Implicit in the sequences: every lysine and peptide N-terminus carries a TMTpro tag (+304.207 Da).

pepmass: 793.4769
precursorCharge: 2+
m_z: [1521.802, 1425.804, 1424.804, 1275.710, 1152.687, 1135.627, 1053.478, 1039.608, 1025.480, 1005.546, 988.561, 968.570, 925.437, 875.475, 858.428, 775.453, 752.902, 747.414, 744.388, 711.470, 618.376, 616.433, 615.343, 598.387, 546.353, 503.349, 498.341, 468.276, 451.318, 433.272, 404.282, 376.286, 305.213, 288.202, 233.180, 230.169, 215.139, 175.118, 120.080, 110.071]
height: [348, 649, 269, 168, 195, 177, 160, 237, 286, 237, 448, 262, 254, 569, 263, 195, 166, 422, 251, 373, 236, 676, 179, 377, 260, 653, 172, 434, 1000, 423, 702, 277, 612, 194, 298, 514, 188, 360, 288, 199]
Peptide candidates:
#1 ELAEQLFK [0.99]
Elemental formula: C61[13C]14H122N12[15N]4O20
Theoretical neutral mass: 1584.9372 Da
Precursor error: +1.3 ppm
Bond coverage: 7 of 7
Annotation: 120.080 [immonium F] | 305.213 [cleaved tag] | 451.318 [y1] | 598.387 [y2] | 618.376 [b3] | 711.470 [y3] | 747.414 [b4] | 875.475 [b5] | 968.570 [y5] | 988.561 [b6] | 1039.608 [y6] | 1135.627 [b7] | 1152.687 [y7]

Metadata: Species of origin: Mus musculus. The sample: strain: C57BL/6J; genotype: wild type; mixed in run: ages 6, 15, 24 and 30 months. Digestion was done with trypsin. The measurements were made on Orbitrap Fusion Lumos.